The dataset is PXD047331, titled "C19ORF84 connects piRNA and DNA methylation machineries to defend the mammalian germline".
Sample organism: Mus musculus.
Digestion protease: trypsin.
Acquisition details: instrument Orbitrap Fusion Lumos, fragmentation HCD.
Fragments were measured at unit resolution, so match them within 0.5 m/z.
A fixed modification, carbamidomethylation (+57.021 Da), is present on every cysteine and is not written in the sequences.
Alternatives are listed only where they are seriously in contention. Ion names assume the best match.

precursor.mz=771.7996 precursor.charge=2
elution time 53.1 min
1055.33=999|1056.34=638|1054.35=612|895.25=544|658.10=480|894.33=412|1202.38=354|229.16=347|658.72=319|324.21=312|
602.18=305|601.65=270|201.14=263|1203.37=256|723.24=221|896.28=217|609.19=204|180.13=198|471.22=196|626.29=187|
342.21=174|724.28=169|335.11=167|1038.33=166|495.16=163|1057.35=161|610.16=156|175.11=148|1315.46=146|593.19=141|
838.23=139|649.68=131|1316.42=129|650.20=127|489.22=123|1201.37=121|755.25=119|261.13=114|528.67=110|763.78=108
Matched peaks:
ion	m/z
y8	1054.35
y10++	658.10
y7	894.33
b2	229.16
b3-H2O	324.21
y9++	601.65
a2	201.14
y5	723.24
y4	609.19
b4-H2O	471.22
b3	342.21
y2	335.11
y3	495.16
y1	175.11
b4	489.22
y9	1201.37
p-NH3++	763.78
Match: EVLM[Oxidation]CGNNNCCR (0.99)
Modifications: oxidation on M4
Elemental formula: C56H95N21O22S4
Calculated monoisotopic mass: 1541.5843 Da
Error: +0.2 ppm
Explained intensity: 43%
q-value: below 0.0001
Organism: Mus musculus
Order taken from the database: E1-V2, G6-N7